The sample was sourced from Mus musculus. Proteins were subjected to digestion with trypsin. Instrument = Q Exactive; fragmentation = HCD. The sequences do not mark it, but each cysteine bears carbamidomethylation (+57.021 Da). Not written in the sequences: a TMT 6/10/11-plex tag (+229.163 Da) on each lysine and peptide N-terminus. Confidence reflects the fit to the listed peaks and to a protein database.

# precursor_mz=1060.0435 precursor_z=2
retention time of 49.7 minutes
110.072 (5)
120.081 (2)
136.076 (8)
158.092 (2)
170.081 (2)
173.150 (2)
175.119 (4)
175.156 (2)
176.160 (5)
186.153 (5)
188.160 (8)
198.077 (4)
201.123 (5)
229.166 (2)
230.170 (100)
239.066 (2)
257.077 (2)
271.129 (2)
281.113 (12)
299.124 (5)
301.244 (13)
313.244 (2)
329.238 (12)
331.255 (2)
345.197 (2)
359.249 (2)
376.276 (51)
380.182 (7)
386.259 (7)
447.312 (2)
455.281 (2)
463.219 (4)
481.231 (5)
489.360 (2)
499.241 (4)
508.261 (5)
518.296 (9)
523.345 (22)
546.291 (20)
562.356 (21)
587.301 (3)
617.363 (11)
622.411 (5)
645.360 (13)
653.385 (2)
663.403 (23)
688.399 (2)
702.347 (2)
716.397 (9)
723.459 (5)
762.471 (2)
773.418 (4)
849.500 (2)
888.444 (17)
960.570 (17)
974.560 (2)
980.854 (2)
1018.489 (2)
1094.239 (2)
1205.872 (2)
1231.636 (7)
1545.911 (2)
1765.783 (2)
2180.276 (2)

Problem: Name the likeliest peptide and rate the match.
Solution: VGCVAGDEESYTVFK (0.99)

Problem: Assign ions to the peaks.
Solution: 376.276 = y1, 523.345 = y2, 622.411 = y3, 723.459 = y4, 1231.636 = y8, 702.347 = y10++, 329.238 = b1, 386.259 = b2, 546.291 = b3, 645.360 = b4, 716.397 = b5, 773.418 = b6, 888.444 = b7, 359.249 = y1-NH3, 301.244 = a1, 518.296 = a3, 617.363 = a4, 688.399 = a5, 201.123 = TV internal, 120.081 = immonium F, 136.076 = immonium Y, 230.170 = intact tag

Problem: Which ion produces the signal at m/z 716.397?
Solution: Ion b5 is the peak at m/z 716.397: the first 5 residues (VGCVA), charge 1+.